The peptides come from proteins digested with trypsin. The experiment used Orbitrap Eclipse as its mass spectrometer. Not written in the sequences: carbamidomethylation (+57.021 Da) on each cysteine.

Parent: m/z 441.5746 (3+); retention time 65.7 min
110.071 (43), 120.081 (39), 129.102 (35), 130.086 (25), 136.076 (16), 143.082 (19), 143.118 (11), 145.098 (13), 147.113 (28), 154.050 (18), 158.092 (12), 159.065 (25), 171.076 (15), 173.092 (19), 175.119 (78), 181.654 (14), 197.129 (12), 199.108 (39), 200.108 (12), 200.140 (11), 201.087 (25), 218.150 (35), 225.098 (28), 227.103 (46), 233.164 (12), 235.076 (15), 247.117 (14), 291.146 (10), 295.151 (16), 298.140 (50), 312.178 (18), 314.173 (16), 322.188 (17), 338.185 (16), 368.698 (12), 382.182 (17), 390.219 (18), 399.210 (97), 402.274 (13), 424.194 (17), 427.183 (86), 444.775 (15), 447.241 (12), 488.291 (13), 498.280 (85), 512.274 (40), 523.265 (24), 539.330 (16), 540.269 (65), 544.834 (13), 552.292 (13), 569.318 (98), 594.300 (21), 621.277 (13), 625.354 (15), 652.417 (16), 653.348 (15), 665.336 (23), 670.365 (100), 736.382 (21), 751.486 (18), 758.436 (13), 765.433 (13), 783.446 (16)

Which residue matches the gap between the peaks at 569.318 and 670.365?
A difference of 101.047 is observed; it matches threonine (T), residue mass 101.048.

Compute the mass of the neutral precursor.
1321.702 Da. Working: subtract the proton mass 1.00728 from the m/z, then multiply by 3.

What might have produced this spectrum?
PEAELLTAVSHR - 0.99

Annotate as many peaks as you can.
y6 670.365, y5 569.318, y3 399.210, b4 427.183, y4 498.280, y1 175.119, b5 540.269, b3 298.140, b2 227.103, imm(H) 110.071, a5 512.274, a2 199.108, int(SH) 225.098, int(EA) 201.087, b7-H2O 736.382, int(TA) 173.092, y2 312.178, y3-NH3 382.182, int(AEL) 314.173, y7 783.446, y2-NH3 295.151, b6 653.348, a6 625.354, y7-H2O 765.433, int(TA-CO) 145.098, y5-NH3 552.292, y3^2+ 200.108, y1-NH3 158.092